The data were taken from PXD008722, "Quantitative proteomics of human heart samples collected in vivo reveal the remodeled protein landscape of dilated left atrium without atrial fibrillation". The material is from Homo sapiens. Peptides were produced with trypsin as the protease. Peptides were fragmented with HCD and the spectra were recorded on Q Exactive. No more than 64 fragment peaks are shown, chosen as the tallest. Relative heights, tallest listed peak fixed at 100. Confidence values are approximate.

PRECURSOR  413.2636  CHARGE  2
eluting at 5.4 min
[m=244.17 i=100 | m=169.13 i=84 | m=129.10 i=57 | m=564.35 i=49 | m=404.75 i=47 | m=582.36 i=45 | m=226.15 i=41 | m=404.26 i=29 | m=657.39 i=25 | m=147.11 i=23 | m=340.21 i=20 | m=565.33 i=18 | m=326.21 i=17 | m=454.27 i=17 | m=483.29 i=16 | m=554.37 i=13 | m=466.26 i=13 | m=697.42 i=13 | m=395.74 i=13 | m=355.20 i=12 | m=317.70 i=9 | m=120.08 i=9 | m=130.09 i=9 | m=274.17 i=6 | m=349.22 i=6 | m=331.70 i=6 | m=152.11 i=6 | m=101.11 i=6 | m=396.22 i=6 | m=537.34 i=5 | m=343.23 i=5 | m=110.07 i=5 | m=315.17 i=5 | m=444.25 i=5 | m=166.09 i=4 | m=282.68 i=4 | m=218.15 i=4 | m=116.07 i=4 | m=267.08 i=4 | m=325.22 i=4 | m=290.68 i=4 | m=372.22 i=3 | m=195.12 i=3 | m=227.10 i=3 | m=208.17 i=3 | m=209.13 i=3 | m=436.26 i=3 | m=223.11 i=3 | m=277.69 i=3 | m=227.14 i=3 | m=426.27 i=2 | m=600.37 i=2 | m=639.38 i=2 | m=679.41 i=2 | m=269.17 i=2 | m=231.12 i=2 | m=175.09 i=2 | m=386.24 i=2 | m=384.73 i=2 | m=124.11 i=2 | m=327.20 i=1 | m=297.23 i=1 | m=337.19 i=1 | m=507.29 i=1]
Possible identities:
1) KPVPEKK: tentative, 60%
2) none of these: tentative, 40%
Annotated peaks: 101.11 -> a1, 129.10 -> y1-H2O, 130.09 -> y1-NH3, 147.11 -> y1, 209.13 -> b2-NH3, 226.15 -> b2, 297.23 -> a3, 325.22 -> b3, 331.70 -> b6-NH3^2, 337.19 -> internal-PEK-H2O, 340.21 -> b6^2, 349.22 -> y6^2, 355.20 -> internal-PEK, 386.24 -> y3-H2O, 404.75 -> p-NH3^2, 454.27 -> internal-VPEK, 483.29 -> y4-H2O, 582.36 -> y5-H2O, 600.37 -> y5, 679.41 -> b6, 697.42 -> y6